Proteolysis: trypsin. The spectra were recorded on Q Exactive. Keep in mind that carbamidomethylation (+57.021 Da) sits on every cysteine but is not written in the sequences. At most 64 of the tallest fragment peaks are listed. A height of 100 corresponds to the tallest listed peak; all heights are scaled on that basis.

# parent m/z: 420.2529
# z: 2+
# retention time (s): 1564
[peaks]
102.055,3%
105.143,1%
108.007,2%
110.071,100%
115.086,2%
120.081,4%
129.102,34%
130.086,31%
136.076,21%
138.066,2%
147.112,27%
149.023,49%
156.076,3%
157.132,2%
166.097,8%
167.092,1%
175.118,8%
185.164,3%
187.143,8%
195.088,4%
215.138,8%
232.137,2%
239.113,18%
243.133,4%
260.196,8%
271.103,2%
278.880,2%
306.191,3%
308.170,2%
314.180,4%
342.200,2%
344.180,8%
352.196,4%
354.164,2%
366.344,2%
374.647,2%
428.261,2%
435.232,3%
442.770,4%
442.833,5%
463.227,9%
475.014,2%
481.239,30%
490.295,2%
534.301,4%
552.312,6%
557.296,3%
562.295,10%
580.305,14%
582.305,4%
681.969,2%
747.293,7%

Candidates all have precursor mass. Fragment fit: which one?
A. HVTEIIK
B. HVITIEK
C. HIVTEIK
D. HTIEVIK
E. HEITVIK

Candidate D. b and y ions matched to peaks: 3 for A, 2 for B, 4 for C, 6 for D and 4 for E.

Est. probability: 0.98
Peaks accounted for: imm. E (102.055), imm. H (110.071), y1-H2O (129.102), y1-NH3 (130.086), y1 (147.112), int(TI-CO) (187.143), int(TI) (215.138), b2 (239.113), int(IE) (243.133), y2 (260.196), int(IEV) (342.200), int(TIE) (344.180), b3 (352.196), b4-H2O (463.227), b4 (481.239), a5 (552.312), b5-H2O (562.295), b5 (580.305)